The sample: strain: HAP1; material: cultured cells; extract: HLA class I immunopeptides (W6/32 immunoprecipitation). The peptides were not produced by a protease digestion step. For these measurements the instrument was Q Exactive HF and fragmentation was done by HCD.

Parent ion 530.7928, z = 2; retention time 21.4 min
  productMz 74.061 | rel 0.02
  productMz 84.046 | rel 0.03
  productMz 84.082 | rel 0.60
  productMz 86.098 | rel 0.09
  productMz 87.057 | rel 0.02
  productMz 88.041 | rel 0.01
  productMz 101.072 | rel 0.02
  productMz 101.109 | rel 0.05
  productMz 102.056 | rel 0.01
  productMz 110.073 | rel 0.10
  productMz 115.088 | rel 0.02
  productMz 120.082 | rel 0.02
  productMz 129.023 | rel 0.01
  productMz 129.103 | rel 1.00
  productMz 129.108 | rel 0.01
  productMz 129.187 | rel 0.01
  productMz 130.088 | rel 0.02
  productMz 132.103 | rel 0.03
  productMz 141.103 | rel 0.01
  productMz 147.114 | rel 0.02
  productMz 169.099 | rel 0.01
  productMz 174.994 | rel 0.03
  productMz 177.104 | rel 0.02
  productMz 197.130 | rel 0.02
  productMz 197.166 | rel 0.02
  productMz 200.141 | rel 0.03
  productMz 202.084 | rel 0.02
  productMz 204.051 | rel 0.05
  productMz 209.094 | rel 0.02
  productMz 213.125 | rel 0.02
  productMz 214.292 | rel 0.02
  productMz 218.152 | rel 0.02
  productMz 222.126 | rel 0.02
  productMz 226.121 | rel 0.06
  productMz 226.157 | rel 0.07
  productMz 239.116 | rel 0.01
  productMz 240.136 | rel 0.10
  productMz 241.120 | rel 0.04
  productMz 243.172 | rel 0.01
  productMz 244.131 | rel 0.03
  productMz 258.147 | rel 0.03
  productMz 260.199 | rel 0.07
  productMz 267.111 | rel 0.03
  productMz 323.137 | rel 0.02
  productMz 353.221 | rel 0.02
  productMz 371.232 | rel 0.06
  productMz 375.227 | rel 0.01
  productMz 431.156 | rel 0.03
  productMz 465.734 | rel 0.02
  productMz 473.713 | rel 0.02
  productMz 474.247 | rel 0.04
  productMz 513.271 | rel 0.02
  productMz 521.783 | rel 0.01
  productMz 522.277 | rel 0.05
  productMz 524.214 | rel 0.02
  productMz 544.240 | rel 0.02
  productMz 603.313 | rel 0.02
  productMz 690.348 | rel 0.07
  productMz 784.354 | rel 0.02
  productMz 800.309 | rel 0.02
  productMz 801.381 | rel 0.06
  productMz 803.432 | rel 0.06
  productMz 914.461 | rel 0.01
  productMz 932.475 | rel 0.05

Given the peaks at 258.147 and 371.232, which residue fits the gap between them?
Delta = 113.085; match: leucine or isoleucine (L/I) (residue mass 113.084).

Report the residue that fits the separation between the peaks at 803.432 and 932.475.
Gap: 129.043 | Match: glutamate (E) | Residue mass: 129.043

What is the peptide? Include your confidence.
KEISNNDKL
Confidence: confident, 99%

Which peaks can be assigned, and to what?
84.046 -> Imm-E-H2O; 84.082 -> Imm-K-NH3; 86.098 -> Imm-L/I; 87.057 -> Imm-N; 88.041 -> Imm-D; 101.109 -> a1; 102.056 -> Imm-E; 132.103 -> y1; 240.136 -> b2-H2O; 241.120 -> b2-NH3; 243.172 -> y2-NH3; 258.147 -> b2; 260.199 -> y2; 353.221 -> b3-H2O; 371.232 -> b3; 375.227 -> y3; 431.156 -> int(SNND); 521.783 -> precursor-H2O²⁺; 522.277 -> precursor-NH3²⁺; 603.313 -> y5; 690.348 -> y6; 784.354 -> b7-NH3; 801.381 -> b7; 803.432 -> y7; 914.461 -> y8-H2O; 932.475 -> y8

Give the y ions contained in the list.
y1, y2, y3, y5, y6, y7 and y8.

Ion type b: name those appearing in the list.
b2, b3 and b7.

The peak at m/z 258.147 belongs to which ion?
Ion: b2. m/z: 258.147. Corresponds to the first 2 residues (KE), charge 1+.